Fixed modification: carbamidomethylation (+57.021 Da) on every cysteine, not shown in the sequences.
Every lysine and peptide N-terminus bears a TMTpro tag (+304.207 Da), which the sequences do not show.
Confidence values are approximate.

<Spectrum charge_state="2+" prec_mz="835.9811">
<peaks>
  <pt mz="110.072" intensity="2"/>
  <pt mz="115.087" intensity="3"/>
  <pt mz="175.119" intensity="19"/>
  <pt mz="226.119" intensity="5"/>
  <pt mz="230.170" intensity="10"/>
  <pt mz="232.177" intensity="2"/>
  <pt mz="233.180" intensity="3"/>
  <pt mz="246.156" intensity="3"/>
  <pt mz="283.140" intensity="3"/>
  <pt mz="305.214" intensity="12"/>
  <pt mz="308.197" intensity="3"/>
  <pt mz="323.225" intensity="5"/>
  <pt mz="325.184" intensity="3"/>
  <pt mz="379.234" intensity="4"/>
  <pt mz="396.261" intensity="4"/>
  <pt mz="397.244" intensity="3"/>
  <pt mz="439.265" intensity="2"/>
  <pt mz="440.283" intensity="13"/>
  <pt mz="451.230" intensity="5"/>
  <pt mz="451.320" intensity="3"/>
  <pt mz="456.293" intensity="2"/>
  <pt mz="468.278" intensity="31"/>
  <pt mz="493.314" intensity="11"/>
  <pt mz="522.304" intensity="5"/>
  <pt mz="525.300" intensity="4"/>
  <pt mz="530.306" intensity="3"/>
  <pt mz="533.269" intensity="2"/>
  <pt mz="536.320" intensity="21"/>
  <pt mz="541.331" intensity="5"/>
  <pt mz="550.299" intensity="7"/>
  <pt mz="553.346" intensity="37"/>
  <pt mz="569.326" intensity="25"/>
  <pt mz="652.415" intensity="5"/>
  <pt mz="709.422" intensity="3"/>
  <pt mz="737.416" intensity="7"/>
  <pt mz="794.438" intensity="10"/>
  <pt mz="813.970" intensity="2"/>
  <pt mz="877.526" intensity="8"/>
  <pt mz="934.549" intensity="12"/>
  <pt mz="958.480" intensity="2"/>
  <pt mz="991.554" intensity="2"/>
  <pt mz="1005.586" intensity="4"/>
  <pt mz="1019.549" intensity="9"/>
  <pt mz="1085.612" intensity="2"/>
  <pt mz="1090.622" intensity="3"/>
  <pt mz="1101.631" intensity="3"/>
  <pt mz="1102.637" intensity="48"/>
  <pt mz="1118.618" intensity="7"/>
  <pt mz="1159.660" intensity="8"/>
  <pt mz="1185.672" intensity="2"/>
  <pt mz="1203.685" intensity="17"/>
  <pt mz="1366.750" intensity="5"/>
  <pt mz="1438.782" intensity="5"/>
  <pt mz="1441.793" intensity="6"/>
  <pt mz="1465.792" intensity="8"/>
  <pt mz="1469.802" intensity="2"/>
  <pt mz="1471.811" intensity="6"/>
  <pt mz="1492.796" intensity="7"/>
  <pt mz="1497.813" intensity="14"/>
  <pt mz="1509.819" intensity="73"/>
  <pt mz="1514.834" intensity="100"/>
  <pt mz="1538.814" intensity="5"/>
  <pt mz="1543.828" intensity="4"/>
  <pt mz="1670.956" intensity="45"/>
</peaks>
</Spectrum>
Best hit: YTPAGPQVPPLAR
Assignment confidence: very strong
Lower-ranked matches: -
Modifications: only the fixed ones | Calculated monoisotopic mass: 1669.9476 Da | Intensity explained: 55% | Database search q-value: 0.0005 | Source protein: LIM domain-binding protein 3 (LDB3, O75112) | Measured neutral mass: 1669.948 Da | Specificity: one end was not made by the enzyme
What each peak is: 175.119 y1+ | 246.156 y2+ | 456.293 y4+ | 553.346 y5+ | 652.415 y6+ | 877.526 y8+ | 439.265 y8++ | 934.549 y9+ | 1005.586 y10+ | 1102.637 y11+ | 1203.685 y12+ | 468.278 b1+ | 569.326 b2+ | 737.416 b4+ | 794.438 b5+ | 1019.549 b7+ | 1118.618 b8+ | 536.320 y5-NH3+ | 1085.612 y11-NH3+ | 1185.672 y12-H2O+ | 440.283 a1+ | 541.331 a2+ | 709.422 a4+ | 991.554 a7+ | 1090.622 a8+ | 1670.956 prec+ | 226.119 int(PQ) | 283.140 int(GPQ) | 308.197 int(PPL) | 379.234 int(PPLA) | 451.230 int(PAGPQ) | 550.299 int(PAGPQV) | 305.214 cleaved tag

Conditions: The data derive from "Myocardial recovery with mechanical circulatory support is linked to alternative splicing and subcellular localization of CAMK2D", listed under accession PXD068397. Material from Homo sapiens was analysed. The protease here was trypsin. Mass spectrometer: Q Exactive HF-X. Peaks come from MaxQuant's processed lists, in which most multiply charged fragments are given as 1+.